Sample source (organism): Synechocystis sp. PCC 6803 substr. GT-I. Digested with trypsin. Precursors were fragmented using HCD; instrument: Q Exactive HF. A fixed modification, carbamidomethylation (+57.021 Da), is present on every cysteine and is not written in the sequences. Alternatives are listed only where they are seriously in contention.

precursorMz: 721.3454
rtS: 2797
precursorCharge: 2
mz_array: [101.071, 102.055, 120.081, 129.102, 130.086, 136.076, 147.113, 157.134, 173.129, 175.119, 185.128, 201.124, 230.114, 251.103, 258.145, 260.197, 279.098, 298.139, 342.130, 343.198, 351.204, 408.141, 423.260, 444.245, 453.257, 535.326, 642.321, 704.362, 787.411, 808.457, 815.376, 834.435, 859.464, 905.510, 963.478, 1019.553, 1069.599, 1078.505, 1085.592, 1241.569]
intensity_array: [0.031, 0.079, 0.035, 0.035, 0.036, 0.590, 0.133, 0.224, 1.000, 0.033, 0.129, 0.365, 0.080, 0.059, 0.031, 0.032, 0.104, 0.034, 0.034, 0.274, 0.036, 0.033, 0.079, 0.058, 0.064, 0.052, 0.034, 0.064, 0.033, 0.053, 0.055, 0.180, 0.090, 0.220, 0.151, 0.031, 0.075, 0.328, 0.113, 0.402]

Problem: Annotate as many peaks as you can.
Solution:
* 173.129 = a2
* 136.076 = Imm-Y
* 1241.569 = y10
* 201.124 = b2
* 1078.505 = y9
* 834.435 = y7
* 963.478 = y8
* 147.113 = y1
* 279.098 = YD internal
* 102.055 = Imm-E
* 423.260 = y3
* 251.103 = YD-CO internal
* 130.086 = y1-NH3
* 129.102 = y1-H2O
* 298.139 = PAE internal
* 408.141 = YDE internal
* 260.197 = y2

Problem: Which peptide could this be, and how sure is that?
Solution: SLYDENPAEYLK
Reliability: 99%

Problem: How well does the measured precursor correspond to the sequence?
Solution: Referenced to the computed m/z of 721.3459, the error is -0.7 ppm.

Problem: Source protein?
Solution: Heat shock protein (htpG, P74702), residues 342 to 353.

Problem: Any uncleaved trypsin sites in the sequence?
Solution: No missed cleavages.

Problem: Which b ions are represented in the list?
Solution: b2.